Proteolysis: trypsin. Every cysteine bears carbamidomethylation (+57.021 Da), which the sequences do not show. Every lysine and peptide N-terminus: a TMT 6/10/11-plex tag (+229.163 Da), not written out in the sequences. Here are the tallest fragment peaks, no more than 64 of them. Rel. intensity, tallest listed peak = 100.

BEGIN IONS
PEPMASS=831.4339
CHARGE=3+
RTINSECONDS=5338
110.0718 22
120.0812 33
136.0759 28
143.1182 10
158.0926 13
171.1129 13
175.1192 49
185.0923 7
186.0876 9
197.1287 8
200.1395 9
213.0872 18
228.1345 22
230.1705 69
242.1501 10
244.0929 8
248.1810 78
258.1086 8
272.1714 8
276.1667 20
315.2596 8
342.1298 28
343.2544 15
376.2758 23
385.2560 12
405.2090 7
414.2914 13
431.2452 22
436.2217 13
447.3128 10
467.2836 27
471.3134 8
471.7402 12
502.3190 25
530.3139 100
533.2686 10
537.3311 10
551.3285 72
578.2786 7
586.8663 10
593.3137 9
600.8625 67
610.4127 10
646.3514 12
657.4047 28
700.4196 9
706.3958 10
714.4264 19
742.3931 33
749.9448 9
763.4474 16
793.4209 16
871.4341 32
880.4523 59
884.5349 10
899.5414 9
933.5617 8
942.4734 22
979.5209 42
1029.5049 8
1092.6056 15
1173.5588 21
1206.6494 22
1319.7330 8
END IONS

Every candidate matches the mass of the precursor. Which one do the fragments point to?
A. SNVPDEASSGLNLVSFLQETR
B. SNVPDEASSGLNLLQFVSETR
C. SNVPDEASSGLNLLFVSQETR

A: SNVPDEASSGLNLVSFLQETR. Ion types: b and y; matched: 18 for A, 14 for B and 15 for C.

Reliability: firm, 99%
Peak assignments: {"530.3139": "b3", "230.1705": "intact tag", "880.4523": "y7", "175.1192": "y1", "979.5209": "y8", "120.0812": "immonium F", "742.3931": "b5", "871.4341": "b6", "342.1298": "internal PDE", "502.3190": "a3", "431.2452": "b2", "942.4734": "b7", "228.1345": "internal LN", "1206.6494": "y10", "1173.5588": "b10", "276.1667": "y2", "213.0872": "internal PD", "793.4209": "y6", "1092.6056": "y9", "158.0926": "y1-NH3", "171.1129": "internal GL", "646.3514": "y5", "533.2686": "y4", "242.1501": "internal LQ", "143.1182": "internal GL-CO", "200.1395": "internal LN-CO", "258.1086": "internal QE", "1029.5049": "b8", "1319.7330": "y11", "197.1287": "internal VP", "405.2090": "y3", "185.0923": "internal PD-CO"}